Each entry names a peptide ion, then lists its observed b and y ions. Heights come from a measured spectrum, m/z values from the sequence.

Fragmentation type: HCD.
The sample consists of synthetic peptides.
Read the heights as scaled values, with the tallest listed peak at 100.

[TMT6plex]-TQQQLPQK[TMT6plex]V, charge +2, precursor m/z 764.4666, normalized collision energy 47
- 331.218 | 73 [b1]
- 459.276 | 73 [b2]
- 471.303 | 2 [y6++]
- 475.344 | 41 [y2]
- 587.335 | 92 [b3]
- 603.403 | 17 [y3]
- 700.456 | 85 [y4]
- 715.394 | 100 [b4]
- 813.540 | 10 [y5]
- 828.478 | 21 [b5]
- 1053.589 | 2 [b7]

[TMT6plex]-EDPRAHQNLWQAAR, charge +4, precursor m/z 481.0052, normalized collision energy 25
- 175.119 | 3 [y1]
- 246.156 | 2 [y2]
- 316.169 | 2 [y5++]
- 317.193 | 7 [y3]
- 393.202 | 3 [b8+++]
- 430.897 | 1 [b9+++]
- 445.252 | 21 [y4]
- 468.248 | 3 [b6++]
- 474.240 | 100 [b2]
- 483.260 | 83 [y12+++]
- 493.762 | 2 [y8++]
- 589.299 | 7 [b8++]
- 597.810 | 1 [y10++]
- 631.331 | 22 [y5]
- 645.841 | 8 [b9++]
- 738.881 | 2 [b10++]
- 744.415 | 5 [y6]
- 858.458 | 3 [y7]

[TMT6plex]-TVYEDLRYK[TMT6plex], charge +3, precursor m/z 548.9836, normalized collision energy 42
- 331.218 | 18 [b1]
- 348.224 | 3 [y3++]
- 376.276 | 16 [y1]
- 404.766 | 100 [y4++]
- 430.286 | 20 [b2]
- 462.279 | 3 [y5++]
- 539.339 | 28 [y2]
- 553.806 | 2 [b7++]
- 593.350 | 10 [b3]
- 608.332 | 2 [y7++]
- 657.866 | 2 [y8++]
- 722.392 | 7 [b4]
- 808.524 | 1 [y4]
- 837.419 | 24 [b5]

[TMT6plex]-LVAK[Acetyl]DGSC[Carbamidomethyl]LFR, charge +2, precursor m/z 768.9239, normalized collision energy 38
- 175.119 | 59 [y1]
- 322.187 | 8 [y2]
- 343.254 | 99 [b1]
- 399.750 | 5 [b5++]
- 428.260 | 10 [b6++]
- 435.271 | 6 [y3]
- 442.323 | 54 [b2]
- 471.777 | 5 [b7++]
- 513.360 | 27 [b3]
- 595.302 | 4 [y4]
- 682.334 | 2 [y5]
- 683.465 | 20 [b4]
- 739.356 | 100 [y6]
- 798.492 | 44 [b5]
- 854.383 | 13 [y7]
- 942.546 | 9 [b7]
- 1024.488 | 9 [y8]
- 1095.525 | 24 [y9]
- 1102.576 | 10 [b8]
- 1194.594 | 23 [y10]
- 1215.661 | 4 [b9]
- 1362.729 | 7 [b10]

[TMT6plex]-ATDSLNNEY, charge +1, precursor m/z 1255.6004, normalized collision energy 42
- 301.207 | 27 [b1]
- 402.255 | 12 [b2]
- 517.282 | 100 [b3]
- 604.314 | 28 [b4]
- 717.398 | 5 [b5]
- 831.441 | 4 [b6]